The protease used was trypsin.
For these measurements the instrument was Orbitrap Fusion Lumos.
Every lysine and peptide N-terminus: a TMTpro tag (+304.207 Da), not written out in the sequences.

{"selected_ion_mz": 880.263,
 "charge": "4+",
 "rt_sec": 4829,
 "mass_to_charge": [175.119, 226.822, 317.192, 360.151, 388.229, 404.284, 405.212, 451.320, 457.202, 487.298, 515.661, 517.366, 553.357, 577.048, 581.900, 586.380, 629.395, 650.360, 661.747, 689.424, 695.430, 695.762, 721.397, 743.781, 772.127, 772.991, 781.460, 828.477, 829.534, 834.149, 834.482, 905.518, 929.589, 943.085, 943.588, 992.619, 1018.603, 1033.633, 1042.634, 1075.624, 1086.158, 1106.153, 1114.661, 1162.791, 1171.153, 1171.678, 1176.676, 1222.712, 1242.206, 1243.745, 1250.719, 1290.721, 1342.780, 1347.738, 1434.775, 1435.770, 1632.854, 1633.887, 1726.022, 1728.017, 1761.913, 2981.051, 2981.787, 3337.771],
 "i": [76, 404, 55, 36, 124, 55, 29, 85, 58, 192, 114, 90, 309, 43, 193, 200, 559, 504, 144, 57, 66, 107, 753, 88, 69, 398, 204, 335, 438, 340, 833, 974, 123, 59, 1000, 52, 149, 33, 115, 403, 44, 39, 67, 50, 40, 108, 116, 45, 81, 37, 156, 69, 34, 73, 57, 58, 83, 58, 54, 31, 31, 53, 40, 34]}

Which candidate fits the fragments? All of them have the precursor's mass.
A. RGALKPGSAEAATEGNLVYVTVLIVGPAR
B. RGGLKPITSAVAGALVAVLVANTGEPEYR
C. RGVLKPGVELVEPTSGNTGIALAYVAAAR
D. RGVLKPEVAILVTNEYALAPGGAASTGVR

RGVLKPGVELVEPTSGNTGIALAYVAAAR, candidate C.

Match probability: 99%
Matched peaks: b12++ at 943.588 | y9+ at 905.518 | y8+ at 834.482 | y7+ at 721.397 | b12+++ at 629.395 | y6+ at 650.360 | b10++ at 829.534 | y11+ at 1075.624 | b9++ at 772.991 | b19+++ at 834.149 | b10+++ at 553.357 | b17+++ at 781.460 | b11+++ at 586.380 | b5++ at 581.900 | y5+ at 487.298 | b19++ at 1250.719 | y10+ at 1018.603 | b13+++ at 661.747 | y4+ at 388.229 | y12+ at 1176.676 | b14++ at 1042.634 | b9+++ at 515.661 | b17++ at 1171.678 | b14+++ isotope at 695.762 | y17+ at 1632.854 | b19-NH3++ at 1242.206 | y1+ at 175.119 | y14+ at 1347.738 | y13+ at 1290.721 | b16++ at 1114.661 | b14+++ at 695.430 | y15+ isotope at 1435.770 | PTSGN internal at 457.202 | y15+ at 1434.775 | y3+ at 317.192 | b5+ at 1162.791 | b15++ at 1086.158 | b16-NH3++ at 1106.153 | TSGN internal at 360.151 | b21++ at 1342.780 | b14-H2O++ at 1033.633 | y18+ at 1761.913 | AYVA internal at 405.212